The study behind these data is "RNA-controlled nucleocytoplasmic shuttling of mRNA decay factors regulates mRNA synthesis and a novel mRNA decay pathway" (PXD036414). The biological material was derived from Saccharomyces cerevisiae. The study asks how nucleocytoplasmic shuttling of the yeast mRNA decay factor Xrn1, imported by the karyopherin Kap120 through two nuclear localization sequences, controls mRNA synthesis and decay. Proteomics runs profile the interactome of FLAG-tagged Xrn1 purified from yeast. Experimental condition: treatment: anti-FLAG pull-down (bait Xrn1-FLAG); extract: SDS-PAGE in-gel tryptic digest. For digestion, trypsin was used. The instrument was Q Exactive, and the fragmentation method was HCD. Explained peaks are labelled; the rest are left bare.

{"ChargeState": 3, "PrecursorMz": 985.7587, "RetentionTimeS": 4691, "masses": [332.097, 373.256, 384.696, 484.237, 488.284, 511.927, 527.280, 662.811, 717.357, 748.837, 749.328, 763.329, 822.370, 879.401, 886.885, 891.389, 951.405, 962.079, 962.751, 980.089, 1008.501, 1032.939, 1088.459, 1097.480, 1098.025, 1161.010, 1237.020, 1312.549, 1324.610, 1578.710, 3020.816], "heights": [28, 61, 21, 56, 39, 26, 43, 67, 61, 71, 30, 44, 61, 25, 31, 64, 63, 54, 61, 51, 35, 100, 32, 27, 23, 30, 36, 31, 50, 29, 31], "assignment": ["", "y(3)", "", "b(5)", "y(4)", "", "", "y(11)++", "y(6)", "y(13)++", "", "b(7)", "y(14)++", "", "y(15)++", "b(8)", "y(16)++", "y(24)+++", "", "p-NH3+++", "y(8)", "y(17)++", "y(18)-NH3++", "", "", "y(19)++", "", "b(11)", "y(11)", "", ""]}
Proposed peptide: APTVDC(triox)KQYEEFGDSNDYKNDDVVR
ID confidence: probable
Chemical formula: C123H183N33O50S
Monoisotopic mass: 2954.2512 Da
Share of listed intensity explained: 73%
Bond coverage: 14 of 24
From protein: Low-affinity Fe(2+) transport protein (FET4, P40988)
Protein positions: 21-45
Organism: Saccharomyces cerevisiae
Precursor neutral mass: 2954.254 Da